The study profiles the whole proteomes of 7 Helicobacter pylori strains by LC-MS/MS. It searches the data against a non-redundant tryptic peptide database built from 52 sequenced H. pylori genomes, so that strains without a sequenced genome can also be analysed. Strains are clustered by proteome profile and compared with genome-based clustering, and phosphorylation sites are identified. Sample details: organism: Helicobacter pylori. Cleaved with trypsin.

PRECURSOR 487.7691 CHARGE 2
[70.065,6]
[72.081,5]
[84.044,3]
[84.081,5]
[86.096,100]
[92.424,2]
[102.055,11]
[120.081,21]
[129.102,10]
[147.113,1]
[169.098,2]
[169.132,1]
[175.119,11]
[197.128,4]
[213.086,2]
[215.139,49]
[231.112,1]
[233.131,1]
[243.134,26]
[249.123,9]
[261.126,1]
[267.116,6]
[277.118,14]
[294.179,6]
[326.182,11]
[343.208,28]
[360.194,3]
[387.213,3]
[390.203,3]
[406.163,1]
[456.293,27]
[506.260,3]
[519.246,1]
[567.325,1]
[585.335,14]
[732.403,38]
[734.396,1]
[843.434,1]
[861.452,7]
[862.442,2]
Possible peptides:
1. LEFEIPAR 99%
Mods: none
Monoisotopic mass: 973.5233 Da
Mass error: +0.4 ppm
Protein match: Large ribosomal subunit assembly factor BipA (bipA, O25225)
Residues: 437-444
Organism: Helicobacter pylori
Precursor neutral mass: 973.524 Da
Stretches of unproven order: P6-A7
Fragment ions: 70.07 = immonium P | 84.04 = immonium E-18 | 86.10 = immonium L/I | 102.06 = immonium E | 120.08 = immonium F | 169.10 = PA internal | 175.12 = y1 | 215.14 = a2 | 243.13 = b2 | 249.12 = EF-28 internal | 277.12 = EF internal | 326.18 = y3-17 | 343.21 = y3 | 390.20 = b3 | 406.16 = EFE internal | 456.29 = y4 | 519.25 = b4 | 567.33 = y5-18 | 585.34 = y5 | 732.40 = y6 | 843.43 = y7-18 | 861.45 = y7